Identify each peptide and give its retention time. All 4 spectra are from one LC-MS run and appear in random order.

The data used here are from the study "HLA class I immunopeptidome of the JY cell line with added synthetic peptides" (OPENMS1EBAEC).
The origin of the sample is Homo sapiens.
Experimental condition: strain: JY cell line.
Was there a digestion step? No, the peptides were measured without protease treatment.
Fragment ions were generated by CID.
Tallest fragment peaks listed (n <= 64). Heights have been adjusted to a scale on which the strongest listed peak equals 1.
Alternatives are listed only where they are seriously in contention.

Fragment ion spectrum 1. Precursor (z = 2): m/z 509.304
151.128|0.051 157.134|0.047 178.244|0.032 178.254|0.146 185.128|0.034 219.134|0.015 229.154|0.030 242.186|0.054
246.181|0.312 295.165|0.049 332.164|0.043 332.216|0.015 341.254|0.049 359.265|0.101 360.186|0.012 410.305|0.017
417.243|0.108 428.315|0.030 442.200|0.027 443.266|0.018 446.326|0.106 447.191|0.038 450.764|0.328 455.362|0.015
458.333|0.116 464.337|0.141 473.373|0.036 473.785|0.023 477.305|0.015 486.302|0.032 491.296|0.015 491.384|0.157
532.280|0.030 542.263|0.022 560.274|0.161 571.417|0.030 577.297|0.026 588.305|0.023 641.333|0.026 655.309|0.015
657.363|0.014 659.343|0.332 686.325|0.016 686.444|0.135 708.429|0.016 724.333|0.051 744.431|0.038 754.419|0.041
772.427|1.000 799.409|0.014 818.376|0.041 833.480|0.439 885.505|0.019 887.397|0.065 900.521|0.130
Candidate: AIM[Oxidation]DIVIKV
Probability: 0.99
Other candidates: none in contention
Peak labels: 246.181: y2 +KV, 359.265: y3 +I, 458.333: y4 +V, 571.417: y5 +I, 686.444: y6 +D, 833.480: y7 +M[Oxidation], 417.243: y7++, 473.785: y8++ +I, 185.128: b2 +AI, 332.164: b3 +M[Oxidation], 447.191: b4 +D, 560.274: b5 +I, 659.343: b6 +V, 772.427: b7 +I, 900.521: b8 +K, 450.764: b8++, 229.154: y2-NH3, 341.254: y3-H2O, 542.263: b5-H2O, 641.333: b6-H2O, 708.429: b7-CH4SO, 754.419: b7-H2O, 157.134: a2, 532.280: a5, 744.431: a7, 477.305: p-CH4SO++, 242.186: internal-IK
Further peaks fit a co-eluting peptide: TVYGGVM[Oxidation]YI/2 at m/z 509.75, with 295.165: y2, 442.200: y3, 577.297: b6, 655.309: y6, 724.333: b7, 818.376: y7, 887.397: b8
Recorded at 59.8 min

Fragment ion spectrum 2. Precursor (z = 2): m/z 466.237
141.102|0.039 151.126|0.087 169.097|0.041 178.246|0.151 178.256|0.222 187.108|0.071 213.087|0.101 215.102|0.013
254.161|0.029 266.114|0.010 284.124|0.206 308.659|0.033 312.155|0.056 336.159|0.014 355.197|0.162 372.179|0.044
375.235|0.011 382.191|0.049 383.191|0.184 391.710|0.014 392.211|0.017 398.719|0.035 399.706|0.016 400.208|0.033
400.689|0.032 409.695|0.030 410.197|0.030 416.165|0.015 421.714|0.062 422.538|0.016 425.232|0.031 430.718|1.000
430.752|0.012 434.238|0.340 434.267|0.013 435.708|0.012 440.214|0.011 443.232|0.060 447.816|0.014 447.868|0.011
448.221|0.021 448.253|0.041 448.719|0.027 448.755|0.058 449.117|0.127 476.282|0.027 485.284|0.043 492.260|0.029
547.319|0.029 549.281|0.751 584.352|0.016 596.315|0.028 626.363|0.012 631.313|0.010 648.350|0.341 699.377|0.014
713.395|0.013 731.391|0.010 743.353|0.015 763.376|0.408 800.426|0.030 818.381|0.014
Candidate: APDVGRM[Oxidation]GI
Probability: 0.99
Other candidates: none in contention
Peak labels: 336.159: y3 +M[Oxidation]GI, 492.260: y4 +R, 549.281: y5 +G, 648.350: y6 +V, 763.376: y7 +D, 382.191: y7++, 430.718: y8++ +P, 169.097: b2 +AP, 284.124: b3 +D, 383.191: b4 +V, 440.214: b5 +G, 596.315: b6 +R, 743.353: b7 +M[Oxidation], 372.179: b7++, 400.689: b8++ +G, 485.284: y5-CH4SO, 584.352: y6-CH4SO, 699.377: y7-CH4SO, 398.719: y8-CH4SO++, 421.714: y8-H2O++, 266.114: b3-H2O, 141.102: a2, 355.197: a4, 434.238: p-CH4SO++, 187.108: internal-DV-CO, 213.087: internal-PD, 215.102: internal-DV, 312.155: internal-PDV
Recorded at 30.2 min

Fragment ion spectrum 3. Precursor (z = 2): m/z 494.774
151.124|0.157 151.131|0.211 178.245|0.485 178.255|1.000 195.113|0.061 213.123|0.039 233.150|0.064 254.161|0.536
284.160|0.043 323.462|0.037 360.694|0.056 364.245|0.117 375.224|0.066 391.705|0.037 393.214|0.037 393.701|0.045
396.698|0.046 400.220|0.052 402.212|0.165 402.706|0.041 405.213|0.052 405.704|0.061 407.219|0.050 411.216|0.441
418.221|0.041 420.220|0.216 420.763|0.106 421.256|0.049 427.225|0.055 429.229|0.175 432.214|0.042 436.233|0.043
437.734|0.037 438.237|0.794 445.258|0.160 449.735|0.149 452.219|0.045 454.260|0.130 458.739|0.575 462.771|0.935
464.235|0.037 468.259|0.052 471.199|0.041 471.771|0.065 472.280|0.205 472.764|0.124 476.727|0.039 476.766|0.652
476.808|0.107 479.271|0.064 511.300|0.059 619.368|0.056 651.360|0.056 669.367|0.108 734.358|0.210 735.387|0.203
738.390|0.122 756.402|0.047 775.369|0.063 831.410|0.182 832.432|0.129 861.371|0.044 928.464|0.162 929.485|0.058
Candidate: RPKEGTSTL
Probability: 0.99
Other candidates: none in contention
Peak labels: 233.150: y2 +TL, 735.387: y7, 832.432: y8 +P, 254.161: b2 +RP, 511.300: b4 +KE, 669.367: b6 +GT, 756.402: b7 +S, 429.229: b8++ +T, 364.245: b3-H2O, 651.360: b6-H2O, 738.390: b7-H2O, 420.220: b8-H2O++
Recorded at 14.6 min

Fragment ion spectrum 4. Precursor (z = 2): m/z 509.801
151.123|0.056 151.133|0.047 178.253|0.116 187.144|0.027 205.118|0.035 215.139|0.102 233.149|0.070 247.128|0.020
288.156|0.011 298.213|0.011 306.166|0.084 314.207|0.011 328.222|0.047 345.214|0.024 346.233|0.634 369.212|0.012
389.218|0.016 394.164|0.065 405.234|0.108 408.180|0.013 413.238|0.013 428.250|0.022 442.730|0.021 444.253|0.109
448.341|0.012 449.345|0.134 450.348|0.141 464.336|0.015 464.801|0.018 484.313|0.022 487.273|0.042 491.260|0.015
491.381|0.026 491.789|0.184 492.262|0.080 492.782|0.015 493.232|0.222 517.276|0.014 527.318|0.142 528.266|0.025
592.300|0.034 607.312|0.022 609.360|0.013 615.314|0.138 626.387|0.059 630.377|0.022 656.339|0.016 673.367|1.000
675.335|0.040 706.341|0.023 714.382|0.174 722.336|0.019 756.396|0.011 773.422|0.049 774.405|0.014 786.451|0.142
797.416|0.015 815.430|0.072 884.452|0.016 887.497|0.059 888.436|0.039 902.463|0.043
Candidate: QLFQGVLTL
Probability: 0.99
Other candidates: none in contention
Peak labels: 233.149: y2 +TL, 346.233: y3 +L, 630.377: y6 +QGV, 389.218: b3 +QLF, 517.276: b4 +Q, 673.367: b6 +GV, 786.451: b7 +L, 887.497: b8 +T, 215.139: y2-H2O, 328.222: y3-H2O, 484.313: y5-H2O, 656.339: b6-NH3
Further peaks fit a co-eluting peptide: SLLNVVM[Oxidation]DL/2 at m/z 510.27, with 247.128: y2, 314.207: b3, 394.164: y3, 428.250: b4, 493.232: y4, 527.318: b5, 592.300: y5, 626.387: b6, 706.341: y6, 773.422: b7
Recorded at 85.8 min